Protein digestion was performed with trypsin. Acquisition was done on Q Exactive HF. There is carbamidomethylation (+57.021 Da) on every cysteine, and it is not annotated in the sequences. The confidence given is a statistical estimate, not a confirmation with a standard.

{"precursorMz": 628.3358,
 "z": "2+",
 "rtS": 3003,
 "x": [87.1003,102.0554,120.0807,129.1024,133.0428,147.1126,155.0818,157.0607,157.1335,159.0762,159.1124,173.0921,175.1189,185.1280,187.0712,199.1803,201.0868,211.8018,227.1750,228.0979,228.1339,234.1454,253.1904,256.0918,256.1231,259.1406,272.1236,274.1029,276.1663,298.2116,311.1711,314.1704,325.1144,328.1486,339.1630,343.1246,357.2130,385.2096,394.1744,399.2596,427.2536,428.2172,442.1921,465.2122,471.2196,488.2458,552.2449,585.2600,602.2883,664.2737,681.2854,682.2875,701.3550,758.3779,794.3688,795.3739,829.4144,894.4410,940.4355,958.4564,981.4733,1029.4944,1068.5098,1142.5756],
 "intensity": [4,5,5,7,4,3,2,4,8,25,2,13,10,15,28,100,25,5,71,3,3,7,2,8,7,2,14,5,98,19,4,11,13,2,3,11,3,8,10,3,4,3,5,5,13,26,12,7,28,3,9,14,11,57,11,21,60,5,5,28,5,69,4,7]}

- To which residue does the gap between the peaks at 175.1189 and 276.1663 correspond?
  Here the gap is 101.0474, a match for threonine (T) with its residue mass of 101.0477.

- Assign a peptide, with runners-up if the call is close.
  ILAAADVNPDTR
Probability: 0.99

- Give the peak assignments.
  internal LA-CO 157.1335
internal AD-CO 159.0762
y1 175.1189
internal LA 185.1280
internal AD 187.0712
a2 199.1803
b2 227.1750
y2-NH3 259.1406
y2 276.1663
b3 298.2116
internal VNP 311.1711
y4-NH3 471.2196
y4 488.2458
y5-NH3 585.2600
y5 602.2883
y6 701.3550
y9 958.4564
y10 1029.4944
y11 1142.5756

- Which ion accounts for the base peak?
  m/z 199.1803 = a2; the first 2 residues (IL), charge 1+, minus CO.